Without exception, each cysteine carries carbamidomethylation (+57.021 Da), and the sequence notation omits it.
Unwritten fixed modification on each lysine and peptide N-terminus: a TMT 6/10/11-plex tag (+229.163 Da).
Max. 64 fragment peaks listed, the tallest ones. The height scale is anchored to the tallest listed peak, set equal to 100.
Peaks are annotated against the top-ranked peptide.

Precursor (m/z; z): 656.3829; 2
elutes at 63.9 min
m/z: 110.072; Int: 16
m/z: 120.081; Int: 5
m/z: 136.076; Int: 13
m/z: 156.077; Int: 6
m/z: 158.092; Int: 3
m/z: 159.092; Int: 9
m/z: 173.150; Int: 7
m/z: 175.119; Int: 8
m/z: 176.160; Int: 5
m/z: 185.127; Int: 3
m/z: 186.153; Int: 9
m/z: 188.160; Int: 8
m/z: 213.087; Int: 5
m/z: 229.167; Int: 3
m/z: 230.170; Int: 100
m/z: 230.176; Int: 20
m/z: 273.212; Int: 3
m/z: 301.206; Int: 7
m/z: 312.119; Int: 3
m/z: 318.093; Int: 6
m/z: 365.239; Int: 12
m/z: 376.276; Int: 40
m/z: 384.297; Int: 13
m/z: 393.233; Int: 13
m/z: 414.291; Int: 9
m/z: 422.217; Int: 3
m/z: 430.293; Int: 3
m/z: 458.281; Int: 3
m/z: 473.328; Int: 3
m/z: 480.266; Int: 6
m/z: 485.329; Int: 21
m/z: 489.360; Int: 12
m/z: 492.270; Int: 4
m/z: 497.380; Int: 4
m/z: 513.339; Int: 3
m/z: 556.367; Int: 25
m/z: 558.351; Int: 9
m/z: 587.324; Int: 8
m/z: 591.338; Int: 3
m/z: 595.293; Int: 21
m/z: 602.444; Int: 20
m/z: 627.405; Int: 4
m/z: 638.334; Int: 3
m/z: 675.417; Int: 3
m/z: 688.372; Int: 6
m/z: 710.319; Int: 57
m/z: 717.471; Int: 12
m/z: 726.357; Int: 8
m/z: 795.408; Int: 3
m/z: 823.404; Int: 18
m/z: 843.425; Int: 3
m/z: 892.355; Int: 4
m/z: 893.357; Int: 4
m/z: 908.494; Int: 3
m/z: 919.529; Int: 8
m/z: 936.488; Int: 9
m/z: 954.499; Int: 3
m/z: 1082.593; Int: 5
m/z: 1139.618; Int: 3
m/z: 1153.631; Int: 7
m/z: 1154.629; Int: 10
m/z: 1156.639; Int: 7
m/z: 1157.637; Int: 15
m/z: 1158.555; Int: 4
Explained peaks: 376.276 is y1 +K, 489.360 is y2 +L, 602.444 is y3 +L, 717.471 is y4 +D, 919.529 is y6 +SD, 393.233 is b1 +Y, 480.266 is b2 +S, 595.293 is b3 +D, 710.319 is b4 +D, 823.404 is b5 +L, 936.488 is b6 +L, 365.239 is a1, 795.408 is a5, 908.494 is a6, 318.093 is internal-SDD, 136.076 is immonium Y, 230.170 is cleaved tag
Candidate sequences:
1. YSDDLLK (0.99)
Monoisotopic mass: 1310.7488 Da; Share of listed intensity explained: 52%; Backbone bonds with an ion: 6 of 6; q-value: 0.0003

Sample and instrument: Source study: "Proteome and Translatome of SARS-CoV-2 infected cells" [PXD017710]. The sample was obtained from Homo sapiens. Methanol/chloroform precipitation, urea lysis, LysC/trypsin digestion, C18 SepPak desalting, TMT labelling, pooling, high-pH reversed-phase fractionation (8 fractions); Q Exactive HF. Sample conditions: run type: fraction series; material: cells; fraction: 3. Proteolysis was carried out with trypsin. The fragmentation method was HCD, and the measurements were made on Q Exactive HF.